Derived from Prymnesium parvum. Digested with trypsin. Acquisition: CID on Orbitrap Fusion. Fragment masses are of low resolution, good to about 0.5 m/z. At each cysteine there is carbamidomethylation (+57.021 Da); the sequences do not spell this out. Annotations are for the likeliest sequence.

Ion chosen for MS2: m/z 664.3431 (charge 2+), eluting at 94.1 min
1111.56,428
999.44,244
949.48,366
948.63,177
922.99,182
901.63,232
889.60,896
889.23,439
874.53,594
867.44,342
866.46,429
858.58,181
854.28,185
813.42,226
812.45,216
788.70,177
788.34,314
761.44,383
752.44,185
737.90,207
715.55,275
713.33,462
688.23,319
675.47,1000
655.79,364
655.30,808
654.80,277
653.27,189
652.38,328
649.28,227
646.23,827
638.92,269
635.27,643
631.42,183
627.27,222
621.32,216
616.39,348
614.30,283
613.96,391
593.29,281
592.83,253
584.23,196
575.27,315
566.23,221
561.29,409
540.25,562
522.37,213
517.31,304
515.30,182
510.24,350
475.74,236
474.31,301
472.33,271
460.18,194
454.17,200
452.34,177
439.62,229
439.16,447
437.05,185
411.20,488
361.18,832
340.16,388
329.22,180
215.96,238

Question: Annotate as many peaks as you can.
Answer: {"361.18": "y3", "474.31": "y4", "561.29": "y5", "675.47": "y6", "788.34": "y7", "889.60": "y8", "340.16": "b3", "439.16": "b4", "540.25": "b5", "854.28": "b8", "949.48": "b9-18", "411.20": "a4", "655.30": "precursor-18(2+)"}

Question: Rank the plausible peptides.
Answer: [Gln->pyro-Glu]-QVEVTLNSLGER (confidence 99%)

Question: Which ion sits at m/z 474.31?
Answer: The peak at m/z 474.31 is y4: the last 4 residues (LGER), charge 1+.

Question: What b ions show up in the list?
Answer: b3, b4, b5 and b8.

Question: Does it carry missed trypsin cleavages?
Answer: Missed cleavages: none.